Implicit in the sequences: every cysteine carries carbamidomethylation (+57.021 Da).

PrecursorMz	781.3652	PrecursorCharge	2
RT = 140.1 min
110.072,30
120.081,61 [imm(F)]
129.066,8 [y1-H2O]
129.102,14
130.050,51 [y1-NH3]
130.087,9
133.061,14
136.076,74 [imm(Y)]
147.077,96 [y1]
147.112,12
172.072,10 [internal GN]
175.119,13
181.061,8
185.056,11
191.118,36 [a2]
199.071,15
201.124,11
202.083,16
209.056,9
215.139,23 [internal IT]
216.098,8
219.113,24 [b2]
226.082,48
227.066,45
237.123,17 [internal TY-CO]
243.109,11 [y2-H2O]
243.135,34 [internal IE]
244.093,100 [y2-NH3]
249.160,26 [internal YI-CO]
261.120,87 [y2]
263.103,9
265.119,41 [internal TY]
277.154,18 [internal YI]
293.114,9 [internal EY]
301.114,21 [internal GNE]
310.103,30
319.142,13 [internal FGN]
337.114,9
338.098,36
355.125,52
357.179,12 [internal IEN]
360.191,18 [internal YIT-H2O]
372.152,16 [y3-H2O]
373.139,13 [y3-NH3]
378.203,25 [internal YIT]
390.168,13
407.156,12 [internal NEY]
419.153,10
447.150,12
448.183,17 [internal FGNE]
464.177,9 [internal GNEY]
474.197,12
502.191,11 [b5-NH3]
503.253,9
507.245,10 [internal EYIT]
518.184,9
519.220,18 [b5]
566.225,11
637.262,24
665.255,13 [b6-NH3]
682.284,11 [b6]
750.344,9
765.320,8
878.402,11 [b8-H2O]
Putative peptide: AFGNEYITYIENQ
Conf.: very high
Competing matches: none in contention
Chemical formula: C71H100N16O24 | Calculated mass: 1560.7096 Da | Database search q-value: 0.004 | Termini: one end was not made by the enzyme

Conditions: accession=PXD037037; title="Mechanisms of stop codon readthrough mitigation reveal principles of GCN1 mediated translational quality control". Species in the dataset: Caenorhabditis elegans and Homo sapiens. The digest was prepared with trypsin. Measured on Q Exactive HF (HCD).